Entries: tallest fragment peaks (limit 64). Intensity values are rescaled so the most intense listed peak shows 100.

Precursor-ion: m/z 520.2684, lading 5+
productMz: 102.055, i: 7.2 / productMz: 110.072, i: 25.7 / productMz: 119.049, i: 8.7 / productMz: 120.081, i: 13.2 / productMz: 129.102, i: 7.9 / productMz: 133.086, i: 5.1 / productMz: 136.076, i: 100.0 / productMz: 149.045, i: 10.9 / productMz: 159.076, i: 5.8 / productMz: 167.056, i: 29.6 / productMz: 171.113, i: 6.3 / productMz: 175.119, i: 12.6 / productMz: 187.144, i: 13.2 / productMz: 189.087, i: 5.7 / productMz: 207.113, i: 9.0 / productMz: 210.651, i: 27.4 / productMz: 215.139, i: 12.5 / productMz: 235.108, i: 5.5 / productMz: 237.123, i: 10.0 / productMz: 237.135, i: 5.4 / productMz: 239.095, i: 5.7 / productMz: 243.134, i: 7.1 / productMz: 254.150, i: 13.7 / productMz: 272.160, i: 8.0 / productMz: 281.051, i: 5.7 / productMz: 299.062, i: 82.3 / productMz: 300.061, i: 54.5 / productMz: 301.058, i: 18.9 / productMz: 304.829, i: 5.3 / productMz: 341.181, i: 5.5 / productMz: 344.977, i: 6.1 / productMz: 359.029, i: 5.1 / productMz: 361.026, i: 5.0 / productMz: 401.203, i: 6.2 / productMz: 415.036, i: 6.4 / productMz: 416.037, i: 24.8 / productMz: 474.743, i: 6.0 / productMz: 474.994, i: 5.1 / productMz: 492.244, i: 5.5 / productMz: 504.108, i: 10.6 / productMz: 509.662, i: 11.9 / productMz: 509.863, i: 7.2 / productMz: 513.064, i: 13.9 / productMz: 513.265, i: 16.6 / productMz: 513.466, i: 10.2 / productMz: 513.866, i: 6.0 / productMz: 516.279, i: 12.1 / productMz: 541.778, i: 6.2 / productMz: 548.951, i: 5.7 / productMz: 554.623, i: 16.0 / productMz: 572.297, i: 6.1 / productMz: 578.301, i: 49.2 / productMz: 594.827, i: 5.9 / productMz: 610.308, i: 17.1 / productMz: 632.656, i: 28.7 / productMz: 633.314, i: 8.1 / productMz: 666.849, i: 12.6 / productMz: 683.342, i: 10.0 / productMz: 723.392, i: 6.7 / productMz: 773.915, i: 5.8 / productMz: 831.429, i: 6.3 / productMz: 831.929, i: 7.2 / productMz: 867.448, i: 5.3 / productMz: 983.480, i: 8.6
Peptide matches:
1) LGTLESTYADTILHVVNHGTYHR - 0.99
Formula: C115H177N33O36
Theoretical neutral mass: 2596.3034 Da
Share of listed intensity explained: 41%
Backbone bonds with an ion: 13 of 22
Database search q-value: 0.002
Protein's organism: Bacillus subtilis
Stretches of unproven order: L1-G2, L4-T7, V16-H18, G19-H22
Annotated peaks: 136.08: imm. Y, 578.30: y15(3+), 632.66: y16(3+), 110.07: imm. H, 610.31: y10(2+), 554.62: y14(3+), 254.15: b3-H2O, 175.12: y1, 666.85: y11(2+), 516.28: y13(3+), 983.48: y8, 633.31: y5, 272.16: b3, 831.93: y14(2+)+i, 102.06: imm. E, 723.39: y12(2+), 171.11: b2, 831.43: y14(2+), 541.78: y9(2+), 401.20: int(GTLE), 773.92: y13(2+), 492.24: y8(2+)

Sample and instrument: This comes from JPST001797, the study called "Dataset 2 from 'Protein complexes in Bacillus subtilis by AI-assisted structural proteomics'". The analysed material came from Bacillus subtilis subsp. subtilis str. 168. In-cell DSSO crosslinking, lysis, insoluble debris fraction, tryptic digestion, SCX enrichment/fractionation then peptide SEC; LC-MS/MS on Q Exactive HF with Ultimate 3000 UHPLC. Sample conditions: strain: 168; material: cell debris (insoluble fraction); treatment: in-cell crosslinking with DSSO; fraction: SCX 17-21. The enzyme used for digestion was trypsin. Spectrometer: Q Exactive HF.